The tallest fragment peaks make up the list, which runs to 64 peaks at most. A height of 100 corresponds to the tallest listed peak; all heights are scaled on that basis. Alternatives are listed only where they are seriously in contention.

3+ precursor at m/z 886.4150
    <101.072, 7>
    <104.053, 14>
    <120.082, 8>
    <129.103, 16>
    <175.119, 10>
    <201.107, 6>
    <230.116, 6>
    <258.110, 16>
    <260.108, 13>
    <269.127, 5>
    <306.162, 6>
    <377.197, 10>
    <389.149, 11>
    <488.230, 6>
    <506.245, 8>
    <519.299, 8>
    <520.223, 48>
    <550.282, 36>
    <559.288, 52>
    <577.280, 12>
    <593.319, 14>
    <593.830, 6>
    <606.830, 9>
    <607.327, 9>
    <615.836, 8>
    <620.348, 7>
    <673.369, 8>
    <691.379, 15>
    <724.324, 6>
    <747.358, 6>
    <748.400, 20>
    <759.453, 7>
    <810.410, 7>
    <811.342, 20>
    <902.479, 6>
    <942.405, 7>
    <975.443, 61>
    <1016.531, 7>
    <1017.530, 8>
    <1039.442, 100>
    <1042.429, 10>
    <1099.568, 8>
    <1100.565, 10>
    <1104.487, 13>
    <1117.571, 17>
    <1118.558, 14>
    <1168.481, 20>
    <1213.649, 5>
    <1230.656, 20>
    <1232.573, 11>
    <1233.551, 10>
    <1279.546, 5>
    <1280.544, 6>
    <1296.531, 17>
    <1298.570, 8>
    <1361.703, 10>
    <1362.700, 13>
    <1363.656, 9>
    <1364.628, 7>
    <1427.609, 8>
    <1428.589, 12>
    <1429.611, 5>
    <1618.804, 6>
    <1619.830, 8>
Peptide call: KAFTATAGPGNTLMQEPMSM(+15.99)AEAMR
Confidence: high
PTMs: oxidation on M20 | Elemental formula: C110H181N31O37S4 | Monoisotopic mass: 2656.2118 Da | Precursor mass error: +4.3 ppm | Explained intensity: 82% | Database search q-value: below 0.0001 | Precursor neutral mass: 2656.223 Da | Residues the ladder does not order: K1-A5, P9-G10
What each peak is: 1039.442 y9, 975.443 y9-CH4SO, 559.288 b12^2, 520.223 y9^2, 550.282 b12-H2O^2, 1168.481 y10, 748.400 b8, 811.342 y7, 1230.656 b13, 1117.571 b12, 1296.531 y11, 258.110 int(QE), 691.379 b7, 104.053 Imm-M, 260.108 int(MQ), 1362.700 b14 13C, 1104.487 y10-CH4SO, 577.280 y5, 389.149 int(MQE), 377.197 y3, 1233.551 b24-NH3^2, 175.119 y1, 1100.565 b12-NH3, 1361.703 b14, 607.327 b13-NH3^2, 606.830 b13-H2O^2, 519.299 b5, 1017.530 b11 13C, 1099.568 b12-H2O, 1427.609 y12, 120.082 Imm-F, 506.245 y4, 673.369 b7-H2O, 615.836 b13^2, 1016.531 b11, 942.405 y8, 620.348 b6, 101.072 Imm-Q, 724.324 y6, 488.230 y4-H2O, 306.162 y2, 230.116 int(TAG), 902.479 b10, 1618.804 b16, 269.127 int(PGN), 1213.649 b13-NH3

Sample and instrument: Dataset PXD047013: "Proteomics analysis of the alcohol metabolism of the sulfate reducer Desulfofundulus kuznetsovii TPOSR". The material is from Desulfofundulus sp. TPOSR. Sample conditions: strain: TPOSR (DSM 110707); genome: GCF_011393055.1; material: cells; treatment: lactate (20 mM) as electron donor; time: mid-exponential phase. For digestion, trypsin was used. Precursors were fragmented using HCD; instrument: Orbitrap Exploris 480.